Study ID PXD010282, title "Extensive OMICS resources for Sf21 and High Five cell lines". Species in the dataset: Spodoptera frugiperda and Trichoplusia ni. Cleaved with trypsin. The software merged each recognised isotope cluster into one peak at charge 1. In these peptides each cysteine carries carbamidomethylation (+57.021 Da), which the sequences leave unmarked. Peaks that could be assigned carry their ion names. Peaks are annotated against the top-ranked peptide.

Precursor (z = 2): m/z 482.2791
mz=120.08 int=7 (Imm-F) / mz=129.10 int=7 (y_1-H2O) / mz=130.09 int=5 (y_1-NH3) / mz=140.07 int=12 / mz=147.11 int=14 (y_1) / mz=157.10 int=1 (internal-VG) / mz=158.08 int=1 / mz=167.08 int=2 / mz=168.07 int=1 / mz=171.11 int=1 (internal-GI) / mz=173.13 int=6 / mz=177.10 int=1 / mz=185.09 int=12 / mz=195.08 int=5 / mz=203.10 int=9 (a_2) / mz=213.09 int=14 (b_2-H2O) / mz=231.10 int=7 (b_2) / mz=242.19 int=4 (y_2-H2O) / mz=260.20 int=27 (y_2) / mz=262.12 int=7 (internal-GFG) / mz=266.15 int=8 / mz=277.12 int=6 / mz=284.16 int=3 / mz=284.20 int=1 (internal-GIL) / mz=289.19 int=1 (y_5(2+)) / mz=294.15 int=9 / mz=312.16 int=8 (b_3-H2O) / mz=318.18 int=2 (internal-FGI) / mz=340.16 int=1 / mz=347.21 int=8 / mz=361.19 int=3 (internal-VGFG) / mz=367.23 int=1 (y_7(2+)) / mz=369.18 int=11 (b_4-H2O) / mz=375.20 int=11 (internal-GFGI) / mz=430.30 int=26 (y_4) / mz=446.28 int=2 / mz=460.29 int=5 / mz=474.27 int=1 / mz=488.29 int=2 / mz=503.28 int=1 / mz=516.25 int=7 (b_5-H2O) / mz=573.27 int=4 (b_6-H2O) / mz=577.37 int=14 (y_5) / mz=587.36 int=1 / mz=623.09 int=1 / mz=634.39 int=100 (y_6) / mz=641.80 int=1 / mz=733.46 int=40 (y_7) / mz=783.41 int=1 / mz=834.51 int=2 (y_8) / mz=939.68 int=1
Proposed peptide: ETVGFGILK (prob. 99%)
Mods: none; Backbone bonds with an ion: 7 of 8; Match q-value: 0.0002; From protein: Ragulator complex protein LAMTOR2 homolog (LOC113492166, A0A7E5VAJ8); Species: Trichoplusia ni; Residues whose order the peaks leave open: G6-I7